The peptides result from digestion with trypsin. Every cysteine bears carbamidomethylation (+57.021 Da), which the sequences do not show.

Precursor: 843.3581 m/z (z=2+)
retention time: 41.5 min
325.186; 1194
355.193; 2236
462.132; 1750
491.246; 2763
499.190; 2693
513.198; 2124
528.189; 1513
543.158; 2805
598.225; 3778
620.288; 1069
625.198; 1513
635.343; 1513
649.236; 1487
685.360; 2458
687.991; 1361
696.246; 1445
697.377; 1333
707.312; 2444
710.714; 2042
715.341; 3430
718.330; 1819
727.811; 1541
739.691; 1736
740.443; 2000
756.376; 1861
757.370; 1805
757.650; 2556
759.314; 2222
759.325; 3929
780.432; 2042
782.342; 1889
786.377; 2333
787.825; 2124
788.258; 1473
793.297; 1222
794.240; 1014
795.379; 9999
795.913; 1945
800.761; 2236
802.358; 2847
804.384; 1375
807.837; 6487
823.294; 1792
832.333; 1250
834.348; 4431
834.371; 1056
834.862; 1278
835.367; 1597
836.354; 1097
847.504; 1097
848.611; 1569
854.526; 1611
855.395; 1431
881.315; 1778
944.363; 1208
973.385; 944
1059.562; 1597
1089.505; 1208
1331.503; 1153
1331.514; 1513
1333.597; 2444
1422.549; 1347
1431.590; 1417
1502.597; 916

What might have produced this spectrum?
APSVY(ph)SFFSEEGTGK, 98%

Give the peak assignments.
- y5, 491.246
- y6, 620.288
- y7, 707.312
- y11, 1331.514
- y13++, 759.314
- y14++, 807.837
- b4, 355.193
- b5, 598.225
- b7, 832.333
- precursor-H2O++, 834.348

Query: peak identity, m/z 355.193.
At m/z 355.193: b4, corresponding to the first 4 residues (APSV), charge 1+.

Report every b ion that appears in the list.
b4, b5 and b7.

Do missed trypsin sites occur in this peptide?
No site was missed.

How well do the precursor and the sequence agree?
Theory gives m/z 843.3584; the error is then -0.3 ppm.